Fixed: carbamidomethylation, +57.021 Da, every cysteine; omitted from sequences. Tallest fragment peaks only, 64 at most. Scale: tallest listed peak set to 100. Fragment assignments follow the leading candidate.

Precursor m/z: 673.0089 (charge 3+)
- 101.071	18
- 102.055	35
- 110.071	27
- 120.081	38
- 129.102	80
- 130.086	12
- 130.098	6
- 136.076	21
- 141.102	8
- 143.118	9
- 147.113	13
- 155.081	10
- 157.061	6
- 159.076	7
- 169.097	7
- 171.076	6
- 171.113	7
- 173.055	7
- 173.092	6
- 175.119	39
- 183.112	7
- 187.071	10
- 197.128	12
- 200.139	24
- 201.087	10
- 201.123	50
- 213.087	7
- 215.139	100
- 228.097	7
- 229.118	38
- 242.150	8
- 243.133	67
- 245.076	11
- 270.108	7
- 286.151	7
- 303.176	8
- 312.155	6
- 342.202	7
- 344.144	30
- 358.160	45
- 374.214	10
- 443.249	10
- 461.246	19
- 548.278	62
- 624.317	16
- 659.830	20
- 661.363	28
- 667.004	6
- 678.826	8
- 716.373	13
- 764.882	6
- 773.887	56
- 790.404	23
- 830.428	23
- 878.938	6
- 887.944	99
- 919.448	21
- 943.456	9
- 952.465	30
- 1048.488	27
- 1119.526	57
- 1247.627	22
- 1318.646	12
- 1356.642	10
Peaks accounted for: y1 at 175.119, y2 at 303.176, y3 at 374.214, y4 at 461.246, y5 at 548.278, y6 at 661.363, y7 at 790.404, y8 at 919.448, y9 at 1048.488, y10 at 1119.526, y11 at 1247.627, y11 2+ at 624.317, y12 at 1318.646, y12 2+ at 659.830, y13 2+ at 716.373, y14 2+ at 773.887, y15 2+ at 830.428, y16 2+ at 887.944, y17 2+ at 952.465, b2 at 243.133, b3 at 358.160, b12 at 1356.642, b12 2+ at 678.826, y2-NH3 at 286.151, y14-H2O 2+ at 764.882, y16-H2O 2+ at 878.938, y17-H2O 2+ at 943.456, a2 at 215.139, precursor-H2O 3+ at 667.004, int(SA) at 159.076, int(AE-CO) at 173.092, int(LS-H2O) at 183.112, int(AK) at 200.139, int(AE) at 201.087, int(LS) at 201.123, int(DI) at 229.118, int(ED) at 245.076, int(IDL) at 342.202, int(DID) at 344.144, imm. Q at 101.071, imm. E at 102.055
Ranked matches:
  LEDIDLAKAEEELSSAQR, very strong, 99%
PTMs: none | Formula: C84H141N23O34 | Precursor mass error: +1.9 ppm | Matched intensity: 77% | Bonds covered: 17 of 17 | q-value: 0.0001 | Protein's organism: Brugia malayi | Neutral mass: 2016.005 Da

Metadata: Sample origin: Brugia malayi. Experimental condition: material: whole worms; time: adult male; treatment: PNGase F deglycosylation in 18O water; extract: total tryptic peptides (no enrichment). Cleaved with trypsin. Tandem mass spectra were obtained on Q Exactive.